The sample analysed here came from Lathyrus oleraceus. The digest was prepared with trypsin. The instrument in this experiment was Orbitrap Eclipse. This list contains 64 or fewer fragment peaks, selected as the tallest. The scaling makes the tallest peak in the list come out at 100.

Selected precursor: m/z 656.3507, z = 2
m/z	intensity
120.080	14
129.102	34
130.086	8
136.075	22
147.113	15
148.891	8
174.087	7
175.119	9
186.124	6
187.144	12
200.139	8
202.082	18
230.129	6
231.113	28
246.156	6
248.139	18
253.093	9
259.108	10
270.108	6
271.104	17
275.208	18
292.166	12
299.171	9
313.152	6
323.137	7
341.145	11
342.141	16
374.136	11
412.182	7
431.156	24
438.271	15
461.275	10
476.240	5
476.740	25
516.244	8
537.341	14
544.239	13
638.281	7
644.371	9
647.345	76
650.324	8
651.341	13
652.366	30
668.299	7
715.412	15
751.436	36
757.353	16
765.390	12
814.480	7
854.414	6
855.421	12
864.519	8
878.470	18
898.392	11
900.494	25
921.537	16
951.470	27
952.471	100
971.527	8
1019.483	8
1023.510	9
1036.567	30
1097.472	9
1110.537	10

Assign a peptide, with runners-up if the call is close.
QFDGLVDVYKK - 0.99

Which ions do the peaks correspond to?
- 120.080: imm(F)
- 129.102: y1-H2O
- 130.086: y1-NH3
- 136.075: imm(Y)
- 147.113: y1
- 248.139: a2
- 259.108: b2-NH3
- 275.208: y2
- 292.166: internal YK
- 374.136: b3-NH3
- 431.156: b4-NH3
- 438.271: y3
- 461.275: y8^2+
- 537.341: y4
- 544.239: b5-NH3
- 647.345: prec-H2O^2+
- 652.366: y5
- 751.436: y6
- 757.353: b7-H2O
- 864.519: y7
- 921.537: y8
- 1019.483: b9-H2O
- 1036.567: y9

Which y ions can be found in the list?
y1, y2, y3, y4, y5, y6, y7, y8 and y9.